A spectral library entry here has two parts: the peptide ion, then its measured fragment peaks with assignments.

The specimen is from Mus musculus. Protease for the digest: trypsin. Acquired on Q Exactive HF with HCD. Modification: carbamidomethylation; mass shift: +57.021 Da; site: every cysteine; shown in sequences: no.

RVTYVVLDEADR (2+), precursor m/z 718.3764
- 120.0808 | 8
- 129.1019 | 31
- 130.0859 | 4
- 136.0751 | 11 [Y immonium]
- 140.0816 | 3
- 147.1122 | 8
- 155.0814 | 2
- 157.1078 | 11 [y_1-H2O]
- 158.0561 | 2
- 158.0918 | 12 [y_1-NH3]
- 159.0764 | 2
- 166.0857 | 8
- 169.1331 | 7
- 175.1183 | 100 [y_1]
- 179.5846 | 3
- 179.6031 | 2
- 187.1071 | 2
- 197.1278 | 2
- 201.0860 | 2 [int. EA]
- 201.1224 | 2 [int. VT]
- 211.1549 | 13
- 213.1227 | 4
- 215.1010 | 8
- 215.1399 | 2
- 217.0804 | 4 [int. DE-CO]
- 226.1535 | 5
- 228.1808 | 2 [a_2]
- 229.1176 | 5 [int. LD]
- 233.0940 | 4
- 234.1435 | 2
- 239.1496 | 5 [b_2-NH3]
- 244.1644 | 35
- 245.0756 | 5 [int. DE]
- 255.1088 | 2
- 260.1389 | 2
- 261.0900 | 2
- 265.1175 | 2 [int. TY]
- 273.1175 | 10 [y_2-NH3]
- 288.2007 | 10
- 292.1643 | 4
- 293.1117 | 7
- 297.1258 | 5
- 304.9861 | 2
- 312.1553 | 2
- 317.1488 | 2
- 328.1857 | 2 [int. VLD]
- 340.1967 | 2 [b_3-NH3]
- 344.1551 | 7 [y_3-NH3]
- 357.2516 | 2
- 358.1613 | 4 [int. LDE]
- 361.1820 | 23 [y_3]
- 362.1689 | 20
- 402.2354 | 2
- 403.1945 | 4
- 421.2064 | 6
- 422.2097 | 9
- 459.2321 | 3
- 472.2113 | 2 [y_4-H2O]
- 473.2000 | 2 [y_4-NH3]
- 476.2536 | 8
- 490.2230 | 64 [y_4]
- 490.3031 | 2
- 505.2529 | 2
- 553.2509 | 8
- 571.2626 | 2
- 591.3616 | 2 [a_5]
- 602.3289 | 4 [b_5-NH3]
- 605.2551 | 5 [y_5]
- 619.3534 | 12 [b_5]
- 679.4301 | 2
- 680.4332 | 2
- 687.8658 | 4
- 690.4266 | 5
- 696.3652 | 9
- 700.3167 | 2 [y_6-H2O]
- 701.4033 | 3 [b_6-NH3]
- 709.3705 | 7 [parent-H2O++]
- 709.8643 | 50 [parent-NH3++]
- 710.0009 | 2
- 803.5129 | 2 [a_7]
- 817.3987 | 9 [y_7]
- 831.5102 | 7 [b_7]
- 874.5521 | 2
- 886.4866 | 2
- 916.4769 | 7 [y_8]
- 929.5054 | 10 [b_8-NH3]
- 946.5309 | 59 [b_8]
- 1033.5549 | 2
- 1047.5757 | 5 [a_9]
- 1075.5753 | 15 [b_9]
- 1079.5310 | 7 [y_9]
- 1146.6049 | 5 [b_10]
- 1147.5820 | 2
- 1163.5750 | 2
- 1180.5721 | 15 [y_10]
- 1189.6399 | 2
- 1244.6088 | 5 [b_11-NH3]
- 1261.6350 | 37 [b_11]
- 1279.6475 | 17 [y_11]
- 1376.7046 | 6
Reliability: firm

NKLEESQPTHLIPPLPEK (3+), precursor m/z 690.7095
- 120.0800 | 19
- 127.0862 | 14
- 129.1017 | 59 [y_1-H2O]
- 130.0857 | 22 [y_1-NH3]
- 136.0752 | 15
- 137.9362 | 3
- 147.1123 | 31 [y_1]
- 155.0810 | 13
- 161.0734 | 3
- 167.0809 | 15
- 173.1286 | 4
- 175.1177 | 21
- 184.1074 | 5
- 185.0912 | 15
- 185.1643 | 9
- 186.0320 | 6
- 187.1432 | 5
- 189.0685 | 14
- 197.1283 | 3
- 198.1228 | 4
- 199.1072 | 4
- 201.1218 | 3
- 204.1336 | 14
- 208.1060 | 3
- 209.0906 | 31
- 212.1018 | 6
- 215.1378 | 3
- 216.0958 | 3
- 221.1260 | 4
- 221.8269 | 10
- 225.1324 | 3 [b_2-H2O]
- 226.1178 | 28 [b_2-NH3]
- 227.1004 | 12
- 229.1268 | 4
- 243.1426 | 15 [b_2]
- 244.0908 | 3
- 249.1212 | 4
- 258.1430 | 6 [y_2-H2O]
- 260.1049 | 16
- 266.1483 | 19
- 270.1830 | 3
- 279.0793 | 5
- 283.1396 | 10
- 284.1590 | 44
- 288.2015 | 100
- 304.9756 | 6
- 308.1957 | 12 [int. IPP]
- 323.1342 | 4
- 335.1313 | 3
- 337.1838 | 3
- 338.2161 | 6 [b_3-H2O]
- 340.1609 | 5
- 350.1667 | 4
- 355.1967 | 3 [y_3-H2O]
- 356.2267 | 6 [b_3]
- 368.1924 | 3
- 369.2474 | 10
- 373.2060 | 52 [y_3]
- 397.2418 | 17 [y_7++]
- 398.1622 | 3
- 403.2313 | 3
- 407.1946 | 5
- 436.2536 | 6
- 438.1606 | 4
- 445.2754 | 5 [y_8-NH3++]
- 449.2488 | 4 [int. PTHL]
- 455.1842 | 11
- 485.2677 | 4 [b_4]
- 523.2842 | 3
- 526.7675 | 16
- 541.2961 | 5
- 552.2973 | 4
- 582.7876 | 5 [b_10++]
- 583.3431 | 3 [y_5]
- 645.3467 | 3
- 672.3417 | 3
- 673.3533 | 5
- 680.3956 | 59 [y_6]
- 681.3884 | 17
- 692.3970 | 3
- 693.3402 | 3
- 695.8572 | 3 [b_12++]
- 700.4329 | 3
- 765.3362 | 21
- 793.4799 | 3 [y_7]
- 808.4040 | 12
- 922.4256 | 4
- 923.4258 | 10
- 925.5395 | 37
- 980.4516 | 16
- 1017.5107 | 3
- 1035.4982 | 13
- 1040.5522 | 12
- 1051.4944 | 12
- 1092.5128 | 33
- 1122.5259 | 10
- 1148.5782 | 12
- 1149.5969 | 4
- 1241.7180 | 10 [y_11]
- 1390.7018 | 4 [b_12]
Reliability: firm

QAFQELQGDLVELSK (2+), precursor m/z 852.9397
- 120.0806 | 100 [F immonium]
- 124.6820 | 3
- 126.8465 | 3
- 129.1018 | 18 [y_1-H2O]
- 130.0859 | 5 [y_1-NH3]
- 136.0751 | 13
- 147.1125 | 21 [y_1]
- 165.1021 | 14
- 169.1330 | 3
- 175.1180 | 8
- 213.1593 | 4 [int. LV]
- 215.1377 | 4 [int. EL-CO]
- 229.1187 | 5 [int. DL]
- 234.1429 | 25 [y_2]
- 240.0983 | 4 [int. QE-H2O]
- 241.0807 | 7
- 243.1333 | 4 [int. EL]
- 244.1645 | 21
- 258.1072 | 35 [int. QE]
- 272.1735 | 4
- 276.1334 | 37 [int. FQ]
- 302.1485 | 5
- 304.9599 | 8
- 330.1442 | 17 [b_3-NH3]
- 347.1709 | 22 [b_3]
- 347.2233 | 23 [y_3]
- 371.1929 | 6 [int. QEL]
- 372.1894 | 6
- 385.2075 | 5 [int. GDLV]
- 388.1505 | 13
- 405.1776 | 19 [int. FQE]
- 405.9088 | 4
- 458.2025 | 28 [b_4-NH3]
- 476.2692 | 26 [y_4]
- 503.2291 | 4
- 514.2465 | 5
- 570.2183 | 5
- 575.3335 | 5 [y_5]
- 587.2421 | 45 [b_5-NH3]
- 688.4244 | 8 [y_6]
- 860.4691 | 37 [y_8]
- 971.4986 | 21 [y_9-NH3]
- 988.5173 | 26 [y_9]
- 1101.6144 | 18 [y_10]
- 1209.0432 | 4
- 1230.6484 | 15 [y_11]
- 1412.5276 | 4
Reliability: firm

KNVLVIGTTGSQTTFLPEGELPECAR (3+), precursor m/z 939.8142
- 120.0805 | 25 [F immonium]
- 129.1015 | 22
- 136.0748 | 6
- 147.1117 | 8
- 171.9932 | 4
- 175.1182 | 16 [y_1]
- 181.8940 | 4
- 185.1273 | 14
- 199.1060 | 5 [int. PE-CO]
- 200.1364 | 4
- 215.1376 | 6
- 227.1001 | 7 [int. PE]
- 254.1465 | 4
- 272.1666 | 4
- 296.1952 | 5
- 304.9806 | 17
- 314.2068 | 5
- 342.2151 | 4 [b_3]
- 342.3159 | 4
- 385.2415 | 18
- 406.1852 | 5 [y_3]
- 413.1659 | 6 [int. PEGE]
- 455.2919 | 7 [b_4]
- 526.2463 | 4 [int. PEGEL]
- 554.3640 | 15 [b_5]
- 579.2625 | 21 [y_10++]
- 624.3463 | 3
- 632.2753 | 34 [y_5]
- 667.4457 | 7 [b_6]
- 745.3629 | 8 [y_6]
- 811.4256 | 3
- 930.9670 | 4
- 931.4225 | 24 [y_8]
- 1060.4670 | 5 [y_9]
- 1157.5205 | 100 [y_10]
- 1270.6056 | 8 [y_11]
- 1379.6121 | 7
- 1380.6547 | 24
- 1417.6832 | 7 [y_12]
Reliability: firm

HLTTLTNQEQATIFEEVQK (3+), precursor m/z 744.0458
- 120.0804 | 97 [F immonium]
- 129.0652 | 26
- 129.1018 | 77 [y_1-H2O]
- 130.0858 | 30 [y_1-NH3]
- 131.0801 | 11
- 136.0750 | 43
- 145.0964 | 8
- 147.1122 | 50 [y_1]
- 155.0804 | 11
- 157.0963 | 38
- 159.0756 | 31
- 171.1117 | 28
- 175.1185 | 71
- 185.0910 | 22
- 187.1435 | 43 [int. LT-CO]
- 197.1272 | 9 [int. LT-H2O]
- 199.1064 | 22
- 199.1797 | 27
- 201.1221 | 21
- 212.1020 | 9
- 215.1374 | 23 [int. LT]
- 216.0965 | 28 [int. TN]
- 223.1546 | 40 [a_2]
- 226.0800 | 22
- 228.0974 | 11
- 228.1331 | 9 [int. VQ]
- 233.1630 | 16 [int. IF-CO]
- 235.1061 | 22
- 239.1488 | 9
- 240.0960 | 34 [int. QE-H2O]
- 241.0806 | 11
- 242.1493 | 11
- 243.1068 | 10 [int. NQ]
- 243.1328 | 9
- 251.1191 | 34
- 251.1486 | 86 [b_2]
- 257.1596 | 24 [y_2-H2O]
- 258.1072 | 34 [int. QE]
- 258.1430 | 49 [y_2-NH3]
- 261.1572 | 8 [int. IF]
- 262.1489 | 22
- 272.1678 | 9
- 275.1697 | 44 [y_2]
- 277.1168 | 26 [int. FE]
- 279.1144 | 43
- 283.1391 | 18
- 288.2022 | 42
- 299.1334 | 24
- 304.9643 | 22
- 317.1429 | 9
- 327.1286 | 21
- 334.1880 | 10 [b_6++]
- 343.1597 | 10
- 352.1943 | 18 [b_3]
- 374.2404 | 38 [y_3]
- 386.1662 | 9 [int. QEQ]
- 392.1989 | 11
- 406.1564 | 31 [int. FEE]
- 453.2440 | 20 [b_4]
- 455.2417 | 10 [b_8++]
- 503.2798 | 28 [y_4]
- 505.2256 | 9 [int. FEEV]
- 548.3181 | 27 [b_5-H2O]
- 566.3323 | 59 [b_5]
- 587.3171 | 18
- 609.2902 | 11
- 610.3019 | 19 [b_11-H2O++]
- 632.3203 | 33 [y_5]
- 649.3774 | 36
- 650.3584 | 10
- 667.3773 | 48 [b_6]
- 680.3392 | 9
- 685.3938 | 42
- 735.3806 | 19
- 779.3893 | 100 [y_6]
- 781.4130 | 34 [b_7]
- 839.3799 | 17
- 848.4155 | 19
- 849.4386 | 11
- 892.4704 | 34 [y_7]
- 893.4626 | 18
- 909.4676 | 32 [b_8]
- 910.4479 | 9
- 912.4312 | 9
- 963.4341 | 19
- 981.4192 | 20
- 993.5129 | 54 [y_8]
- 1038.5121 | 28 [b_9]
- 1064.5514 | 39 [y_9]
- 1065.5715 | 14
- 1094.5061 | 36
- 1098.4835 | 18
- 1099.5044 | 28
- 1175.5811 | 11 [y_10-NH3]
- 1192.5925 | 10 [y_10]
- 1200.5533 | 12
- 1230.5867 | 27
- 1245.5074 | 11
- 1320.6387 | 10 [b_12-H2O]
- 1321.6447 | 10 [y_11]
Reliability: firm

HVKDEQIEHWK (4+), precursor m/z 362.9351
- 120.0805 | 38
- 127.0860 | 7
- 128.1064 | 7
- 129.0655 | 4
- 129.1017 | 39 [y_1-H2O]
- 130.0652 | 7
- 130.0760 | 2
- 130.0859 | 15 [y_1-NH3]
- 131.0808 | 9
- 136.0751 | 60
- 138.0659 | 2
- 147.0435 | 2
- 147.1122 | 23 [y_1]
- 155.0808 | 4
- 158.0910 | 10
- 159.0760 | 5
- 159.0912 | 17 [W immonium]
- 159.1129 | 2
- 164.1176 | 4
- 170.0591 | 4
- 173.0924 | 2
- 173.1276 | 100
- 175.1182 | 38
- 183.1122 | 11
- 187.1442 | 2
- 188.0695 | 2
- 188.1471 | 3
- 189.0864 | 4
- 191.1176 | 4
- 197.1275 | 4
- 201.1220 | 14
- 203.1212 | 2
- 207.0875 | 2
- 209.1385 | 17 [a_2]
- 215.1385 | 2
- 217.0818 | 4
- 219.1115 | 3
- 221.1030 | 2
- 222.4492 | 3
- 223.1536 | 4
- 226.1177 | 2
- 231.6266 | 2 [b_4-H2O++]
- 234.1435 | 2
- 235.0826 | 2
- 235.1429 | 10
- 237.1337 | 12 [b_2]
- 240.6315 | 4 [b_4++]
- 244.0373 | 2
- 246.1547 | 6
- 247.1057 | 2
- 248.1587 | 7
- 249.0972 | 5
- 251.1493 | 2
- 252.1076 | 4
- 260.1954 | 2
- 261.1546 | 5
- 262.1387 | 4
- 267.1091 | 5
- 274.1862 | 10
- 288.1692 | 5
- 296.1487 | 5 [b_5-H2O++]
- 304.1618 | 2
- 312.1765 | 5
- 313.6636 | 2
- 316.1648 | 2 [y_2-NH3]
- 321.1554 | 2
- 324.1446 | 5
- 326.1427 | 2
- 331.2049 | 2
- 332.2072 | 2
- 333.1896 | 11 [y_2]
- 344.1548 | 4
- 349.2073 | 6
- 354.6756 | 2
- 361.1813 | 18
- 369.1795 | 2 [b_6++]
- 376.1810 | 2
- 380.1929 | 2
- 382.1385 | 2
- 403.2163 | 2
- 411.7233 | 4
- 451.2656 | 2
- 460.2480 | 6
- 461.2495 | 8
- 470.2482 | 4 [y_3]
- 474.2629 | 5
- 496.2752 | 4
- 501.2605 | 2
- 507.2158 | 8
- 519.2778 | 2
- 524.2437 | 82
- 532.2389 | 2
- 566.2901 | 9
- 571.3195 | 11
- 576.2964 | 4
- 588.3065 | 17
- 591.2891 | 4 [b_5-H2O]
- 599.2847 | 6 [y_4]
- 611.3068 | 2
- 637.3234 | 3
Reliability: firm